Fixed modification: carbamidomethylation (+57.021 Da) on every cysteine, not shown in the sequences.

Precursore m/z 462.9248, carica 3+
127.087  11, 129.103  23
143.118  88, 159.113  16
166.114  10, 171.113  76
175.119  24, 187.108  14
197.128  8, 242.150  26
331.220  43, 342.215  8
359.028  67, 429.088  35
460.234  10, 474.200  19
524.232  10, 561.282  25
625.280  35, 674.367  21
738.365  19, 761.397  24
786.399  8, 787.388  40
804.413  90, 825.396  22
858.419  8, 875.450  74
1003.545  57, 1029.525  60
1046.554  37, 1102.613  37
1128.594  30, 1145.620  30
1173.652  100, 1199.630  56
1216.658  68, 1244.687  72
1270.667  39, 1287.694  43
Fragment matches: y1 +R (175.12) | y2 +R (331.22) | y2^2 (166.11) | y7 (804.41) | y8 +A (875.45) | y9 +K[Carbamyl] (1046.55) | y10 +V (1145.62) | y11 +A (1216.66) | y12 +A (1287.69) | b2 +VA (171.11) | b3 +A (242.15) | y7-18 (786.40) | y7-17 (787.39) | y8-17 (858.42) | y9-17 (1029.53) | y10-17 (1128.59) | y11-17 (1199.63) | y12-17 (1270.67) | a2 (143.12) | internal-AVK[Carbamyl] (342.22) | internal-PGFGD (474.20)
Assignment: VAAVK[Carbamyl]APGFGDRR - 85%
Mods: carbamylation on K5; Chemical formula: C60H99N21O17; Precursor error: -0.2 ppm; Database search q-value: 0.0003; Neutral mass: 1385.753 Da; Order not shown by the fragments: P7-D11

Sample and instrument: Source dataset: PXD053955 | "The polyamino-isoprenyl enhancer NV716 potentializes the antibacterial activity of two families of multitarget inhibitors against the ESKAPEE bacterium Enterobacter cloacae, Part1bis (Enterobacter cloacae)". In terms of species, the sample is from Enterobacter cloacae. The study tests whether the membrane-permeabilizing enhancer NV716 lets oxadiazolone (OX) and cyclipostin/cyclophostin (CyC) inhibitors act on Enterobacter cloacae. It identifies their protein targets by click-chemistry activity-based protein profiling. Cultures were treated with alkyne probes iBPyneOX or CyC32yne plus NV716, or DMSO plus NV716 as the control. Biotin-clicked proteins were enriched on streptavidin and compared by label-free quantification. Sample details: strain: ATCC 23355; material: cell lysate; extract: streptavidin enrichment of click-labelled proteins. Proteins were proteolysed with trypsin. Note that the instrument was Q Exactive Plus. Fragment peaks have been charge-reduced to 1+ wherever their charge could be determined.